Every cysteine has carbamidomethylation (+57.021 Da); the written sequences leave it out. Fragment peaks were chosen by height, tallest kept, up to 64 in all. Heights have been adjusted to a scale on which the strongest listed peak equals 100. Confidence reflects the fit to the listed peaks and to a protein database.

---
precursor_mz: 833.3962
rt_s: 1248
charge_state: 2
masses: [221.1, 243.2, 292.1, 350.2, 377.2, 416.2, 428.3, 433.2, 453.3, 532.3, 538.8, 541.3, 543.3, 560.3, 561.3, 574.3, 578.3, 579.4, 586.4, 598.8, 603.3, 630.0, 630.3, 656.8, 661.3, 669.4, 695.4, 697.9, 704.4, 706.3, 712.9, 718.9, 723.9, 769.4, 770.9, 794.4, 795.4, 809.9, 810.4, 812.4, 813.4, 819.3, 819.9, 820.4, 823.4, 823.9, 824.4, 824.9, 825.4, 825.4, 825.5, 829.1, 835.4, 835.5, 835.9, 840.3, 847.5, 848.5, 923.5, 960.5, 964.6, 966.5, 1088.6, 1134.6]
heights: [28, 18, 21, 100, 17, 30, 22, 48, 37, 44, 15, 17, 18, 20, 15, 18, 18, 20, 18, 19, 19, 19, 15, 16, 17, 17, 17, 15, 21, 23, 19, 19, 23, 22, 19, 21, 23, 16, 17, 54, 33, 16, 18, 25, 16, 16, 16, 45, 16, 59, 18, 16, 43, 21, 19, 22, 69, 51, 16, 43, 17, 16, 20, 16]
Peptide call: GYELDQLSDLVEER - very likely
PTMs: none
Elemental formula: C71H112N18O28
Calculated mass: 1664.7893 Da
Intensity explained: 30%
Backbone bonds with an ion: 7 of 13
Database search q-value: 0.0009
Protein match: Syntaxin-8 (SYN8, P31377)
Peptide ends: one end was not made by the enzyme
Fragment assignments: 221.1 = b2 | 350.2 = b3 | 416.2 = y3-NH3 | 433.2 = y3 | 532.3 = y4 | 560.3 = b5-H2O | 578.3 = b5 | 706.3 = b6 | 819.3 = b7 | 847.5 = y7 | 960.5 = y8 | 1088.6 = y9 | 1134.6 = b10

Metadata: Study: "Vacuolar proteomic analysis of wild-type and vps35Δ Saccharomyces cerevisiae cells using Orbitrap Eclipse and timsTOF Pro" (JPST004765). The sample was taken from Saccharomyces cerevisiae. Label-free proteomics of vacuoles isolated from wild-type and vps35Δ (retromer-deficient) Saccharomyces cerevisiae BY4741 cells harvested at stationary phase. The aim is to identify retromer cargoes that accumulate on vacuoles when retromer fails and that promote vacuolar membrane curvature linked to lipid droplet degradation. Sample details: strain: BY4741; material: isolated vacuoles; genotype: vps35 deletion; time: stationary phase. Enzyme: trypsin. Fragment tolerance: 0.5 m/z.